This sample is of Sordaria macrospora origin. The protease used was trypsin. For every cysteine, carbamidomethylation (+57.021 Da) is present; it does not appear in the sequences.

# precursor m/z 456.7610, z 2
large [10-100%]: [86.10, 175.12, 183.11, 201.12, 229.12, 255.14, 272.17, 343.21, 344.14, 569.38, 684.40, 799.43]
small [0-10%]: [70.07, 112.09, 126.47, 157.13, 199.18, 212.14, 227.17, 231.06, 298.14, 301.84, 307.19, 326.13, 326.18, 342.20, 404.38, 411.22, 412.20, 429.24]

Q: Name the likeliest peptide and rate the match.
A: LDDLLAPR (99%)

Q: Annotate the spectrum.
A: 175.12 = y1; 272.17 = y2; 343.21 = y3; 569.38 = y5; 684.40 = y6; 799.43 = y7; 229.12 = b2; 344.14 = b3; 255.14 = y2-NH3; 326.18 = y3-NH3; 326.13 = b3-H2O; 201.12 = a2; 199.18 = int. LL-CO; 227.17 = int. LL; 231.06 = int. DD; 342.20 = int. DLL; 70.07 = imm(P); 86.10 = imm(L/I); 112.09 = imm(R-NH3)

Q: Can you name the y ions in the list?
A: y1, y2, y3, y5, y6 and y7.